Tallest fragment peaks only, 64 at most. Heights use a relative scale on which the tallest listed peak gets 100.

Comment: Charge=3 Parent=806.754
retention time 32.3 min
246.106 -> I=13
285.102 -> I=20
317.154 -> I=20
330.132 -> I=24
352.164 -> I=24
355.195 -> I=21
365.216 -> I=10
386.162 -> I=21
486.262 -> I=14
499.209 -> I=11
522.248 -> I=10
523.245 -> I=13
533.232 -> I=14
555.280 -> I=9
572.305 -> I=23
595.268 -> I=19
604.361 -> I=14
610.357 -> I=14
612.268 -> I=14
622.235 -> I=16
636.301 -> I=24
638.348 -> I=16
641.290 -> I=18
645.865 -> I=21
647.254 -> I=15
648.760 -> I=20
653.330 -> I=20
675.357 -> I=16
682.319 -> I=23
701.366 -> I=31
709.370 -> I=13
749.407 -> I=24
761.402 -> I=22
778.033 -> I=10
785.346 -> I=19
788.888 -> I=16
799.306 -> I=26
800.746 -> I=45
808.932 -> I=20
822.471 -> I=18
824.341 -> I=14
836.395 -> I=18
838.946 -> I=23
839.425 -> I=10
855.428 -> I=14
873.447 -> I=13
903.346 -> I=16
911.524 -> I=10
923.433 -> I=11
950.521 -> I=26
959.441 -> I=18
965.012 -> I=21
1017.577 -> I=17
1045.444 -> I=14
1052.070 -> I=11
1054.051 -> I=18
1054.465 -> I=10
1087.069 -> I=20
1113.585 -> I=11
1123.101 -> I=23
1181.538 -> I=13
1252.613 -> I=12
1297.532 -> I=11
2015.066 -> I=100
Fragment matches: 572.31 (y_6) | 709.37 (y_7 +H) | 355.20 (y_7 2+) | 822.47 (y_8 +I) | 610.36 (y_12 2+) | 645.87 (y_13 2+ +A) | 2015.07 (y_19) | 246.11 (b_3 +SSA) | 1087.07 (b_22 2+) | 555.28 (y_6-NH3) | 1017.58 (y_10-NH3) | 950.52 (y_18-H2O 2+) | 1113.59 (y_22-H2O 2+) | 386.16 (b_5-H2O) | 612.27 (b_7-H2O) | 1181.54 (b_12-H2O) | 800.75 (precursor-H2O 3+)
Likeliest peptide: SSAASPELQQEAQGLVIHPSAAAR
Confidence: good, 90%
Modified residues: none
Bonds covered: 8 of 23
Precursor neutral mass: 2417.240 Da
Specificity: one end was not made by the enzyme
Stretches of unproven order: S1-A3, A4-S5, P6-E11, Q13-V16, P19-A22, A23-R24

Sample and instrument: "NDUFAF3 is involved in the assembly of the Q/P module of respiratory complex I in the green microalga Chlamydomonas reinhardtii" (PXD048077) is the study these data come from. Sample: Chlamydomonas reinhardtii. The sample: material: purified mitochondria; extract: immunoprecipitation eluate. Cleavage enzyme: trypsin. MS instrument: Q Exactive.